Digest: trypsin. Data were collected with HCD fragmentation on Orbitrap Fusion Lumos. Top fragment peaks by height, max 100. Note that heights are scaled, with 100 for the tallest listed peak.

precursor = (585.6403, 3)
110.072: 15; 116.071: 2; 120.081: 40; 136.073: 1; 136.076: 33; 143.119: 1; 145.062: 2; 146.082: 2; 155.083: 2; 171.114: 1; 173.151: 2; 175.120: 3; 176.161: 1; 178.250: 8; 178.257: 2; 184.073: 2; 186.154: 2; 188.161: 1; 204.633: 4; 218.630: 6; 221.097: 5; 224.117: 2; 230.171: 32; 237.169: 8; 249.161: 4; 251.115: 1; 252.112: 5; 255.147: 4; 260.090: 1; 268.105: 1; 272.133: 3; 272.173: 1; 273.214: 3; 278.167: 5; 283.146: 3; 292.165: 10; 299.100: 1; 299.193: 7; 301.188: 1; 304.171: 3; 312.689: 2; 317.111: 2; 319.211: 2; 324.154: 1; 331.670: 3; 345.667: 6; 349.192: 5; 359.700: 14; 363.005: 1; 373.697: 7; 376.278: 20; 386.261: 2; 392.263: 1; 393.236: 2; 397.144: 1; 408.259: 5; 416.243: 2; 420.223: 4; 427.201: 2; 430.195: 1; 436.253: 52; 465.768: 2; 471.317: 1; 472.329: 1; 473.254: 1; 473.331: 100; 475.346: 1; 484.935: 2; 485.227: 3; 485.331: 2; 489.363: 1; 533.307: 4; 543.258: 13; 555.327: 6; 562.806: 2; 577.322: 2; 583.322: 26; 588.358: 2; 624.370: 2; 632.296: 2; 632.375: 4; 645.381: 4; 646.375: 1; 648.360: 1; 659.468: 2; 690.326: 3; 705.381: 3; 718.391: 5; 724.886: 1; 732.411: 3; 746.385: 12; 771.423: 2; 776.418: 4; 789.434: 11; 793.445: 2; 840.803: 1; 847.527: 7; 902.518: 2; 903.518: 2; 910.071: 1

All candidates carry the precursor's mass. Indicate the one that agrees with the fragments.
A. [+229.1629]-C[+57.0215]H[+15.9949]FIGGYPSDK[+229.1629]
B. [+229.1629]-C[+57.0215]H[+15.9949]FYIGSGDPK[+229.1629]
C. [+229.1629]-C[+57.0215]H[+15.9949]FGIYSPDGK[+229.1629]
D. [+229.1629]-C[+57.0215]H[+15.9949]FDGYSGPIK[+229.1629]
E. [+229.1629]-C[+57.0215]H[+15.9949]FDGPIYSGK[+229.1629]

B: [+229.1629]-C[+57.0215]H[+15.9949]FYIGSGDPK[+229.1629].

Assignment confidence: highly likely, 90%
Labelled peaks: 110.072 is H immonium, 120.081 is F immonium, 136.076 is Y immonium, 143.119 is internal IG-28, 145.062 is internal GS, 171.114 is internal IG, 230.171 is tag ion, 237.169 is y2(2+), 260.090 is internal SGD, 272.133 is b2(2+), 317.111 is internal GSGD, 345.667 is b3(2+), 376.278 is y1, 427.201 is b4(2+), 473.331 is y2, 543.258 is b2, 588.358 is y3, 645.381 is y4, 690.326 is b3, 732.411 is y5, 771.423 is y6-18, 789.434 is y6, 902.518 is y7, 903.518 is y7 iso1